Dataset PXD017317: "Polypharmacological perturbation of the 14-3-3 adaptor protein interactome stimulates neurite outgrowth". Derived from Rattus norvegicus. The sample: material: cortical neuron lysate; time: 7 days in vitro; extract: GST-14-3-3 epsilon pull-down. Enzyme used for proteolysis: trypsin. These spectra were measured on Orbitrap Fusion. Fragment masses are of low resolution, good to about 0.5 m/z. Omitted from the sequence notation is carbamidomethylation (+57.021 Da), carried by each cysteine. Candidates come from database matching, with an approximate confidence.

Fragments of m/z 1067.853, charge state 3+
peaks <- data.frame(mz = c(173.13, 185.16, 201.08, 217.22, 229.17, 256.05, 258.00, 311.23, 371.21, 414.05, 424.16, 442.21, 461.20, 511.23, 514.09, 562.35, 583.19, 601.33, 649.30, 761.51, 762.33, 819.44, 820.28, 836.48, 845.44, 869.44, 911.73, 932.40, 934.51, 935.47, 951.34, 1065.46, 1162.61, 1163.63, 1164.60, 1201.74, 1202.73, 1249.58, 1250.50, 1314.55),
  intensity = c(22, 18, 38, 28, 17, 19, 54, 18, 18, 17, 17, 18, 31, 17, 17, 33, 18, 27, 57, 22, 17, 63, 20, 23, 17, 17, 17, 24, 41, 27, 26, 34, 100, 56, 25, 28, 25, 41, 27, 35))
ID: SLGLALSHPFSPSLTDTDLSPMDGISTCGPK
Chance of being right: 90%
Monoisotopic mass: 3200.5370 Da | Cleavages seen: 11 of 30 | Stretches of unproven order: S1-L2, G3-L4, L6-L19, G24-I25, C28-K31
Ions assigned:
* 173.13 = a2+
* 201.08 = b2+
* 371.21 = b4+
* 442.21 = b5+
* 461.20 = y4+
* 562.35 = y5+
* 649.30 = y6+
* 761.51 = b8-H2O+
* 819.44 = y8+
* 820.28 = y8+ iso1
* 911.73 = b18-H2O++
* 934.51 = y9+
* 935.47 = y9+ iso1
* 1065.46 = y10+
* 1162.61 = y11+
* 1249.58 = y12+
* 1250.50 = y12+ iso1